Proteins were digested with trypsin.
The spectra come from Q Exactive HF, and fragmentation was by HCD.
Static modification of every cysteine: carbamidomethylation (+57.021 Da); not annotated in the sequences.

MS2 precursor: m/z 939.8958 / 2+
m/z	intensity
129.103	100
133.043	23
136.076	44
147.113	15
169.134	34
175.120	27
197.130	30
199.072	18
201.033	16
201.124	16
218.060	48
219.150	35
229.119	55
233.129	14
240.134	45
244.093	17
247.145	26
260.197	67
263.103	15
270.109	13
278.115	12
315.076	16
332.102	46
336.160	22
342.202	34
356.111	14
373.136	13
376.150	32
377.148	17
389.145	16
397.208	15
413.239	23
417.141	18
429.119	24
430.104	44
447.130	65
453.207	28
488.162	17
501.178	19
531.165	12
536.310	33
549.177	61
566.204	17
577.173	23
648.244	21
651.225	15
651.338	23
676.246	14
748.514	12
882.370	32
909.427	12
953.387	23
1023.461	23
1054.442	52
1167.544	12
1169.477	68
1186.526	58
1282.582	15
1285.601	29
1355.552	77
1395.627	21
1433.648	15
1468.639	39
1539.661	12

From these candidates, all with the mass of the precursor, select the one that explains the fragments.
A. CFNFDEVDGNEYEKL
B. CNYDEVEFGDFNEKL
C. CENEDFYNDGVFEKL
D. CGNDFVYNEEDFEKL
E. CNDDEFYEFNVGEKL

Choose D, CGNDFVYNEEDFEKL. Matched b and y ions: 1 for A, 1 for B, 2 for C, 10 for D and 1 for E.

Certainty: confident, 99%
Peak identities: y2 at 260.20; b4 at 447.13; y9 at 1186.53; b2 at 218.06; b3 at 332.10; b4-NH3 at 430.10; immonium Y at 136.08; y4 at 536.31; y10 at 1285.60; b4-H2O at 429.12; y8 at 1023.46; b5-NH3 at 577.17; y5 at 651.34; a1 at 133.04; internal-NEED at 488.16; internal-NDF at 377.15; b3-NH3 at 315.08; b6-NH3 at 676.25; internal-NEE at 373.14; y7 at 909.43